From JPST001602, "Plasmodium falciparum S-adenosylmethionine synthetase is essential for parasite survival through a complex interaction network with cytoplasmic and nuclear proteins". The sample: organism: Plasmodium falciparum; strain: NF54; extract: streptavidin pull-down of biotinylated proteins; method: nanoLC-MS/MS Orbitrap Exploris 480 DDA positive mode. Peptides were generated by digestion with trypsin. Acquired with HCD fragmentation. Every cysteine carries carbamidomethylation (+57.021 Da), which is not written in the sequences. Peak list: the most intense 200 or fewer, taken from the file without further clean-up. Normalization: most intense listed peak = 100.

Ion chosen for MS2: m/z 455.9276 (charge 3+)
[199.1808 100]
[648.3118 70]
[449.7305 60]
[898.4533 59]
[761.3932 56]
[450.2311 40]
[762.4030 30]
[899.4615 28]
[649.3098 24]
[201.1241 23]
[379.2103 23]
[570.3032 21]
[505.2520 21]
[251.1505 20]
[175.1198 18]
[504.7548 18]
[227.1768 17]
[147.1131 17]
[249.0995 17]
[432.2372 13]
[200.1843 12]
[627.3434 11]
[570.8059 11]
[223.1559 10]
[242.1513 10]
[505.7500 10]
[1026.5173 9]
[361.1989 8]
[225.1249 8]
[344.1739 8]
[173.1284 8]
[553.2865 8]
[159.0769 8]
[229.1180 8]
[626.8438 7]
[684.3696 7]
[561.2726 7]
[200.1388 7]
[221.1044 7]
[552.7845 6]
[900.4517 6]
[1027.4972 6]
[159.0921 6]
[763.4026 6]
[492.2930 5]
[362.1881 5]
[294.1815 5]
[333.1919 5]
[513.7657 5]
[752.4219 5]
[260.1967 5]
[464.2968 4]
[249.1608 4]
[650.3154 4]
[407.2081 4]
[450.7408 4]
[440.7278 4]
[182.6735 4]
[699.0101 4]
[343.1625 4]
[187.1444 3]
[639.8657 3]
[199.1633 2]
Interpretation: LILQHLSEAWR, 99%
Mods: none; Chemical formula: C63H100N18O16; Monoisotopic mass: 1364.7565 Da; Intensity explained: 81%; Cleavages seen: 10 of 10; Measured neutral mass: 1364.761 Da
Annotation: 175.1198 (y1) | 361.1989 (y2) | 432.2372 (y3) | 561.2726 (y4) | 648.3118 (y5) | 761.3932 (y6) | 898.4533 (y7) | 449.7305 (y7^2) | 1026.5173 (y8) | 513.7657 (y8^2) | 570.3032 (y9^2) | 626.8438 (y10^2) | 227.1768 (b2) | 344.1739 (y2-NH3) | 440.7278 (y7-H2O^2) | 504.7548 (y8-H2O^2) | 505.2520 (y8-NH3^2) | 199.1808 (a2) | 173.1284 (int LS-CO) | 201.1241 (int LS) | 223.1559 (int HL-CO) | 242.1513 (int LQ) | 251.1505 (int HL) | 379.2103 (int LQH) | 492.2930 (int ILQH) | 159.0921 (Imm-W) | 200.1843 (a2 M+1) | 450.2311 (y7^2 M+1) | 505.7500 (y8-NH3^2 M+1) | 570.8059 (y9^2 M+1) | 649.3098 (y5 M+1) | 650.3154 (y5 M+2) | 762.4030 (y6 M+1) | 763.4026 (y6 M+2) | 899.4615 (y7 M+1)